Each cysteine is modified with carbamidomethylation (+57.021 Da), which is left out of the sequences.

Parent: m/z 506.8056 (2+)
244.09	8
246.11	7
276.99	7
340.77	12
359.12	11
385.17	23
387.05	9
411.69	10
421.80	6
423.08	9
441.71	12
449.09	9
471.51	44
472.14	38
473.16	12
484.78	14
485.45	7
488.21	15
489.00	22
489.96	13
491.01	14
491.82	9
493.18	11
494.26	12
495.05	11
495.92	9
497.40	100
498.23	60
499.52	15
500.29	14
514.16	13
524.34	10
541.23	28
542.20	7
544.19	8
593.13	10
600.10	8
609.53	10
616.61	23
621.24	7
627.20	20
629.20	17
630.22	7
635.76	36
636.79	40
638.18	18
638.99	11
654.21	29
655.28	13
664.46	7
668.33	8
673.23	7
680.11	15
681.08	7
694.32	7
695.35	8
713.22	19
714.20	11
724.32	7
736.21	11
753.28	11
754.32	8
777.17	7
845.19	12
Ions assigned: 246.11 (y_2), 359.12 (b_4), 472.14 (b_5), 473.16 (b_5 M+1), 497.40 (prec-H2O 2+), 541.23 (y_5), 542.20 (y_5 M+1), 654.21 (y_6), 655.28 (y_6 M+1), 668.33 (b_7), 753.28 (y_7)
Assignment: DGSVIPVVVK - 0.98
Modifications: none | Chemical formula: C46H81N11O14 | Calculated mass: 1011.5964 Da | Precursor error: +0.2 ppm | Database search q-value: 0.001 | Measured neutral mass: 1011.597 Da | Order not shown by the fragments: D1-S3, P6-V7, V9-K10

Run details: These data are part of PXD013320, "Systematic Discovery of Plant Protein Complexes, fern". The material is from Ceratopteris richardii. Experimental condition: run type: fraction series; material: frond extract; extract: native extract, size exclusion chromatography. Enzyme: trypsin. Measurements were performed with Orbitrap Fusion as the instrument. Fragment masses are of low resolution, good to about 0.5 m/z.